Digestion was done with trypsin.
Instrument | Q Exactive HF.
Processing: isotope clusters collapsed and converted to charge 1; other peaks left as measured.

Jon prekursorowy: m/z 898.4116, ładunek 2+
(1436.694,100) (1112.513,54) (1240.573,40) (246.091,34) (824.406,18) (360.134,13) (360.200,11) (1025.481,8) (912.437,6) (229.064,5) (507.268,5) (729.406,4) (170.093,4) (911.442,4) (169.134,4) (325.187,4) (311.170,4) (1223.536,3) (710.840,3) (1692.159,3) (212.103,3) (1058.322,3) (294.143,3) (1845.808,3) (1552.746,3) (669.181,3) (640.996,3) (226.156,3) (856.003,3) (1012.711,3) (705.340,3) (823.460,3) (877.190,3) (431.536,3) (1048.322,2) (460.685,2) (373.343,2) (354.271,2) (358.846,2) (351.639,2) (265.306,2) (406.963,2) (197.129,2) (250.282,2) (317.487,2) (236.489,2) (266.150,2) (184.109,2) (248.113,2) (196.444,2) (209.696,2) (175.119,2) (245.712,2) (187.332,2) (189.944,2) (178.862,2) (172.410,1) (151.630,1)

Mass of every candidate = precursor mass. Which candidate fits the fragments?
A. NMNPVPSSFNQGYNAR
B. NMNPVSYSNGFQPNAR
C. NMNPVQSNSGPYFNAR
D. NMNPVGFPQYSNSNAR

Select C (NMNPVQSNSGPYFNAR). Matched b and y ions by option: 6 for A, 6 for B, 11 for C and 6 for D.

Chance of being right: 0.99
Explained peaks: 169.134 = int(PV-CO); 175.119 = y1+; 184.109 = int(NP-CO); 197.129 = int(PV); 212.103 = int(NP); 229.064 = b2-NH3+; 246.091 = b2+; 311.170 = int(NPV); 325.187 = int(PVQ); 360.134 = b3+; 360.200 = y3+; 507.268 = y4+; 824.406 = y7+; 911.442 = y8+; 1025.481 = y9+; 1112.513 = y10+; 1223.536 = y11-NH3+; 1240.573 = y11+; 1436.694 = y13+